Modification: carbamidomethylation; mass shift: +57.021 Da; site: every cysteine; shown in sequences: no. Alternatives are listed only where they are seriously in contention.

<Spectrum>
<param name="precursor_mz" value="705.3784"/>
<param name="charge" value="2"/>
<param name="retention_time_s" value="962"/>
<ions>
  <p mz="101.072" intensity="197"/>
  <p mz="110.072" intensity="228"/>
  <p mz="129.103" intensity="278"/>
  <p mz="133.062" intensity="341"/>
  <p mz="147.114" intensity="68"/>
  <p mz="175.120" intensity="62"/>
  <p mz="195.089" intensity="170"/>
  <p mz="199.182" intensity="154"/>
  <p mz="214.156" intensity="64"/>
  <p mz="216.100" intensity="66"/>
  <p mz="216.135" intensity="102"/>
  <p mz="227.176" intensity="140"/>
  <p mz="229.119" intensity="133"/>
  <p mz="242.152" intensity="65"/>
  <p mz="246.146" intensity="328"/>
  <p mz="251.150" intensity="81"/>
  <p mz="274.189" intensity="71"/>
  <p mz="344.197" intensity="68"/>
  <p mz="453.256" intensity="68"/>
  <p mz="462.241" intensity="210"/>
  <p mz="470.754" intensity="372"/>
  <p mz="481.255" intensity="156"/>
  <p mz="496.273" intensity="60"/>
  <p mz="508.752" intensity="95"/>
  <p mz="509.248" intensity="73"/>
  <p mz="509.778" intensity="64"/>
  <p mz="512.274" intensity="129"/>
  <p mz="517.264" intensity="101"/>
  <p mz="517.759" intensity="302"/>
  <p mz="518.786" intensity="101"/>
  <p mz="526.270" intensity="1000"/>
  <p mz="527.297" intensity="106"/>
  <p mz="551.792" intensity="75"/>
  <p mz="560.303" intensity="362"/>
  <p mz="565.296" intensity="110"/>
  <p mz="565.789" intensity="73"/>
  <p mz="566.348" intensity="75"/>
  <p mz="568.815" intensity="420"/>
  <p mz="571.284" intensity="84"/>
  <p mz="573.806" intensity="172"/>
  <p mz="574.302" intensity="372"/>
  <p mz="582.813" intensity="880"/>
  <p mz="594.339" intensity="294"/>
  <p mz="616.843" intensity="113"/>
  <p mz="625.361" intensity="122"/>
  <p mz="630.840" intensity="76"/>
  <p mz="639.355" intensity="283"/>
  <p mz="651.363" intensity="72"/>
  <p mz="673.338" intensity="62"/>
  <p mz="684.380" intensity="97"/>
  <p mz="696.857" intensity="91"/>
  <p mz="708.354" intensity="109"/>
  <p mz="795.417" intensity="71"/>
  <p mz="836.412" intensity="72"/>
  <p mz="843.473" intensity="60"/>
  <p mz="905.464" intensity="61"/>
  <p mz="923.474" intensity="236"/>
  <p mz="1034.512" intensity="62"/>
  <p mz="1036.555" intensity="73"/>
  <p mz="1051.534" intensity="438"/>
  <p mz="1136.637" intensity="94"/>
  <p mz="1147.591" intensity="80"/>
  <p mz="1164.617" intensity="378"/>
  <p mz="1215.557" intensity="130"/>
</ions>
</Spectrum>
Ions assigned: y1+ +N (133.06); y2+ +L (246.15); b2+ +SK (216.14); b3+ +Q (344.20); b4+ +H (481.26); b5+ +L (594.34); b6+ +G (651.36); b8+ +GS (795.42); b9+ +Q (923.47); b9++ (462.24); b10+ +Q (1051.53); b10++ (526.27); b11+ +L (1164.62); b11++ (582.81); b12++ +L (639.36); y2-NH3+ (229.12); b9-H2O+ (905.46); b10-NH3+ (1034.51); b10-H2O++ (517.26); b10-NH3++ (517.76); b11-NH3+ (1147.59); b11-H2O++ (573.81); b11-NH3++ (574.30); b12-NH3++ (630.84); a4+ (453.26); a5+ (566.35); int. LL-CO (199.18); int. QL-CO (214.16); int. SQ (216.10); int. LL (227.18); int. QL (242.15); int. HL (251.15); imm. Q (101.07); imm. H (110.07)
Possible sequences:
1. SKQHLGGSQQLLN (99%)
Precursor error: -0.0 ppm
Share of listed intensity explained: 66%
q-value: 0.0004
From protein: Semenogelin-2 (SEMG2, Q02383)
Location: 96-108
Residues the ladder does not order: S1-K2, G7-S8

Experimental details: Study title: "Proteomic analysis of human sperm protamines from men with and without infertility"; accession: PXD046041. Sample origin: Homo sapiens. Experimental condition: material: sperm; extract: acid-extracted protamines, gel bands of protamine 1 and 2. Proteolysis was carried out with trypsin. Run on Orbitrap Fusion Lumos.